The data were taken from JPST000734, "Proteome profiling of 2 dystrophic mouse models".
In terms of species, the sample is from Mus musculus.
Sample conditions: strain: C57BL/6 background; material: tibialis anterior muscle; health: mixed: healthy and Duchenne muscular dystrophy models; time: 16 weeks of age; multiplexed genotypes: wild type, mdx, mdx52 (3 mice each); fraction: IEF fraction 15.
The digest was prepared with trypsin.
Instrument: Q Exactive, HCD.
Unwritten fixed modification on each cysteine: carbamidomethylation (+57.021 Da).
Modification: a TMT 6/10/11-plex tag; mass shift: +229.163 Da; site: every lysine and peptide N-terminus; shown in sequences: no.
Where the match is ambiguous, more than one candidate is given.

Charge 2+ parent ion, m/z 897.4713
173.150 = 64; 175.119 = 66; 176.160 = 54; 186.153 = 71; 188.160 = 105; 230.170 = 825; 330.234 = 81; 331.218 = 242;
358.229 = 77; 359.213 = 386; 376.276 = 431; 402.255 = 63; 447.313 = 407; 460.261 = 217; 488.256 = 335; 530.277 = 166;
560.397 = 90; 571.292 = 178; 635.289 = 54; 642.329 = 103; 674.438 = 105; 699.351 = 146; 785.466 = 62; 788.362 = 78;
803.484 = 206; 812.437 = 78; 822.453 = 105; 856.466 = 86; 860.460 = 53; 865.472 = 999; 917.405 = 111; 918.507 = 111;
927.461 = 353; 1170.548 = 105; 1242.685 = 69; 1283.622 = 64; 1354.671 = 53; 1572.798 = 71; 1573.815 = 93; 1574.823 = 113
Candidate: EEM[Oxidation]AGLDENIAK (firm, 99%)
Modifications: oxidation on M3
Theoretical neutral mass: 1792.9283 Da
Error: -0.1 ppm
Bonds covered: 9 of 11
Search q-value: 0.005
Ions assigned:
ion	m/z
y1	376.276
y2	447.313
y3	560.397
y4	674.438
y5	803.484
y6	918.507
b1	359.213
b2	488.256
b3	635.289
y5-H2O	785.466
y10-CH4SO	1242.685
b3-CH4SO	571.292
b4-CH4SO	642.329
b5-CH4SO	699.351
b6-CH4SO	812.437
b7-CH4SO	927.461
b9-CH4SO	1170.548
b11-CH4SO	1354.671
a1	331.218
a2	460.261
parent-CH4SO^2+	865.472
intact tag	230.170